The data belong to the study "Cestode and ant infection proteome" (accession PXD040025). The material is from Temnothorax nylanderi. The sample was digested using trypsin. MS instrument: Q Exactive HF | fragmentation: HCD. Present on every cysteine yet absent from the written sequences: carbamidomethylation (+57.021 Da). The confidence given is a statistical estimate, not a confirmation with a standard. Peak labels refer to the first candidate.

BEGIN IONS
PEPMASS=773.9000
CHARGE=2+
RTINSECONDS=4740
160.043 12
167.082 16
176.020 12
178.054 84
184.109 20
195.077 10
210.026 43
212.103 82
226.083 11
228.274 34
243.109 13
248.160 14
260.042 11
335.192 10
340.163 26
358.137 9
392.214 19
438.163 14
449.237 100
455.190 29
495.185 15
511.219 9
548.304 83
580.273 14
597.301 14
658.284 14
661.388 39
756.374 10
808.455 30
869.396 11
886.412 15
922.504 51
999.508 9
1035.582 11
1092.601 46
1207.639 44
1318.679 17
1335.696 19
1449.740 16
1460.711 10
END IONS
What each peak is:
* 184.109 = a2+
* 195.077 = b2-NH3+
* 212.103 = b2+
* 243.109 = int. NQ
* 248.160 = y2+
* 335.192 = y3+
* 340.163 = b3+
* 358.137 = int. NQD
* 392.214 = y4+
* 438.163 = b4-NH3+
* 449.237 = y5+
* 455.190 = b4+
* 495.185 = b5-NH3+
* 548.304 = y6+
* 661.388 = y7+
* 808.455 = y8+
* 886.412 = b8+
* 922.504 = y9+
* 1035.582 = y10+
* 1092.601 = y11+
* 1207.639 = y12+
* 1318.679 = y13-NH3+
* 1335.696 = y13+
* 1449.740 = y14+
Best match: PNQDGLNFIVGGSTK
Certainty: confident
Next best: none found
PTMs: none
Molecular formula: C67H107N19O23
Theoretical neutral mass: 1545.7787 Da
Precursor mass error: +4.3 ppm
Bond coverage: 13 of 14
Measured neutral mass: 1545.785 Da
Stretches of unproven order: T14-K15